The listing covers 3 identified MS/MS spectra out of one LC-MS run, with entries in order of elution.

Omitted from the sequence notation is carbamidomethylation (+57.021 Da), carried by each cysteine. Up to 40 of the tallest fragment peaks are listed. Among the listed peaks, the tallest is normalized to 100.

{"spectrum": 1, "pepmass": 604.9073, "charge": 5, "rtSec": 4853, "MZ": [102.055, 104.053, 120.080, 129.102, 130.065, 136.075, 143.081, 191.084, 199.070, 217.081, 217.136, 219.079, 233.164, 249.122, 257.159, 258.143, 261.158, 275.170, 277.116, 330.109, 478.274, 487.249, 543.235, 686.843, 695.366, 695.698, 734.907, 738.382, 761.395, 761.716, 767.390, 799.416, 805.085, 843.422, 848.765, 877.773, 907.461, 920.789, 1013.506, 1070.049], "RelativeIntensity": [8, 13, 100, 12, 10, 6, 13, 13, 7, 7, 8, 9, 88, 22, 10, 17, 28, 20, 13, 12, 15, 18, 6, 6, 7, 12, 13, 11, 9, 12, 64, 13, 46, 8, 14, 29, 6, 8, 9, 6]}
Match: LFESMLSECRDAIQVVREELKPDQK
Reliability: 0.90
Other contenders: -
Fragment matches: y(2) at 275.170, y(4) at 487.249, y(12)^2 at 734.907, y(17)^3 at 695.366, y(18)^3 at 738.382, y(19)^3 at 767.390, y(20)^3 at 805.085, y(21)^3 at 848.765, y(23)^3 at 920.789, b(2) at 261.158, b(22)^3 at 877.773, y(1)-18 at 129.102, y(2)-18 at 257.159, y(2)-17 at 258.143, a(2) at 233.164, SM-28 internal at 191.084, ES-18 internal at 199.070, ES internal at 217.081, SM internal at 219.079, FE-28 internal at 249.122, FE internal at 277.116, imm E at 102.055, imm M at 104.053, imm F at 120.080, y(17)^3 isotope at 695.698

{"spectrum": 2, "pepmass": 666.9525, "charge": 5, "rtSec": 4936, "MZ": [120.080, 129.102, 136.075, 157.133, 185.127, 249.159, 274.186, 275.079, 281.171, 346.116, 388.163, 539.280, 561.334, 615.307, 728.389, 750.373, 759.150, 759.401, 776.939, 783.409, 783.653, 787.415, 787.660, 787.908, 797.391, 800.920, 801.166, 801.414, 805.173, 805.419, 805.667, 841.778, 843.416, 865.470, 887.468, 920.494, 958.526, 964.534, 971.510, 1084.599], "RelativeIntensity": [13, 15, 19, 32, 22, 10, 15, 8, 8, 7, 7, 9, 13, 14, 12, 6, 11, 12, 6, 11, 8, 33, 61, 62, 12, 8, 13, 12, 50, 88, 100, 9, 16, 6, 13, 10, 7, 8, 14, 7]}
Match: IANCIVHSTDKGPNSALVQQLIKDLPDEVR
Reliability: 0.90
Other contenders: -
Fragment matches: y(2) at 274.186, y(5) at 615.307, y(6) at 728.389, y(7) at 843.416, y(8) at 971.510, y(9) at 1084.599, y(13)^2 at 776.939, y(23)^3 at 841.778, y(24)^3 at 887.468, y(25)^3 at 920.494, b(2) at 185.127, b(22)^3 at 787.415, a(2) at 157.133, ANC internal at 346.116, NCI internal at 388.163

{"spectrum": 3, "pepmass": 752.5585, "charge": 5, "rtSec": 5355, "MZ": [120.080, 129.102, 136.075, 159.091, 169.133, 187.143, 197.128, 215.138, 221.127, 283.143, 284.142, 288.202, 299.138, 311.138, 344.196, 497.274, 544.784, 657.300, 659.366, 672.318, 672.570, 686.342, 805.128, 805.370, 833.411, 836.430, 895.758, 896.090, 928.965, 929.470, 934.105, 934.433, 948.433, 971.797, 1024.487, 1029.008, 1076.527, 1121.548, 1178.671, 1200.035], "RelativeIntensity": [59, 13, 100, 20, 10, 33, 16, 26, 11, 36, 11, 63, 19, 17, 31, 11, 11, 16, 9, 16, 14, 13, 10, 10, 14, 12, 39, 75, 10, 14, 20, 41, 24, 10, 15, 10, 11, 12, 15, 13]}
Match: LTFYYGTIDPWCPKEYYEDIKKDFPEGDIR
Reliability: 0.90
Other contenders: -
Fragment matches: y(2) at 288.202, y(6) at 686.342, y(7) at 833.411, y(8) at 948.433, y(9) at 1076.527, y(11)^2 at 659.366, y(18)^2 at 1121.548, y(21)^3 at 895.758, y(22)^3 at 934.105, y(23)^3 at 971.797, y(25)^3 at 1024.487, b(2) at 215.138, b(2)-18 at 197.128, b(3)-18 at 344.196, a(2) at 187.143, FY-28 internal at 283.143, FY internal at 311.138, imm F at 120.080, imm Y at 136.075, imm W at 159.091, y(21)^3 isotope at 896.090, y(22)^3 isotope at 934.433

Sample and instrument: The sample analysed here came from Homo sapiens. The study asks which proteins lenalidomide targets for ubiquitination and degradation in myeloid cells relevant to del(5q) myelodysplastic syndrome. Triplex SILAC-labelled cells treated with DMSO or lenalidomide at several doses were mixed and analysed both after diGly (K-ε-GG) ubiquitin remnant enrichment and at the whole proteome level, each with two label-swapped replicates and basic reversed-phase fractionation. Sample details: extract: whole proteome; method: triplex SILAC (light/medium/heavy), basic reversed-phase fractionation, Q Exactive; silac mix: light lenalidomide 1 uM, medium lenalidomide 10 uM, heavy DMSO; fraction: 18. Proteolysis was carried out with trypsin. Fragmentation was done with HCD.